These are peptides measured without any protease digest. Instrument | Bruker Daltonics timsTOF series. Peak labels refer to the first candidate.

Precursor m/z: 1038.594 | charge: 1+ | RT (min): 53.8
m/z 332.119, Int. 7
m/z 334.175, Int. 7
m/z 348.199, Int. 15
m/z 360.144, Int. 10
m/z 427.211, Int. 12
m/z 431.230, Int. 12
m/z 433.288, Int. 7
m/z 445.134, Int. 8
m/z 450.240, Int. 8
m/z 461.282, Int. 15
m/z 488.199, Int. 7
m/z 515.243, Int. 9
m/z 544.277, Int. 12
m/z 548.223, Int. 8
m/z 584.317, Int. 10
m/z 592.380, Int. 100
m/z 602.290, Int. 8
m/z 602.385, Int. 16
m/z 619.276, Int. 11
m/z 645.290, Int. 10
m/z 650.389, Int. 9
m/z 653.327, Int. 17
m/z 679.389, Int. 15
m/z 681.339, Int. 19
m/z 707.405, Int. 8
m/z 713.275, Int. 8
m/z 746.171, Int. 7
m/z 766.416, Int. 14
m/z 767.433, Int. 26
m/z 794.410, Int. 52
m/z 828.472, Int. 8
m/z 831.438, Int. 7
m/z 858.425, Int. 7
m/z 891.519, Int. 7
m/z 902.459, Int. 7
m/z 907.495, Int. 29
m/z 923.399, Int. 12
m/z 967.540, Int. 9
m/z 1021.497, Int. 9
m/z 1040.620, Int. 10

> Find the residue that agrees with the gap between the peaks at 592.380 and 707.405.
The gap is 115.025, which matches aspartate (D), residue mass 115.027.

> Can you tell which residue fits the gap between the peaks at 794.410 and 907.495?
The gap comes to 113.085. The residue that fits is leucine or isoleucine (L/I), residue mass 113.084.

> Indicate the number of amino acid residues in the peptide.
Peptide length = 9 residues.

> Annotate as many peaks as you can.
y(5)+: 592.38
y(6)+: 707.41
y(8)+: 891.52
b(5)+: 544.28
b(6)+: 681.34
b(7)+: 794.41
b(8)+: 907.50
a(7)+: 766.42
internal PHL: 348.20
internal PHLL: 461.28

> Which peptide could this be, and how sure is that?
FAIDPHLLL, 0.99

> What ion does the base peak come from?
The peak at m/z 592.380 is assigned to y(5)+, which represents the last 5 residues (PHLLL), charge 1+.

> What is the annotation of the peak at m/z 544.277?
m/z 544.277: b(5)+, the first 5 residues (FAIDP), charge 1+.

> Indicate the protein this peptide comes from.
Sister chromatid cohesion protein PDS5 homolog A (PDS5A, Q29RF7), residues 273 to 281.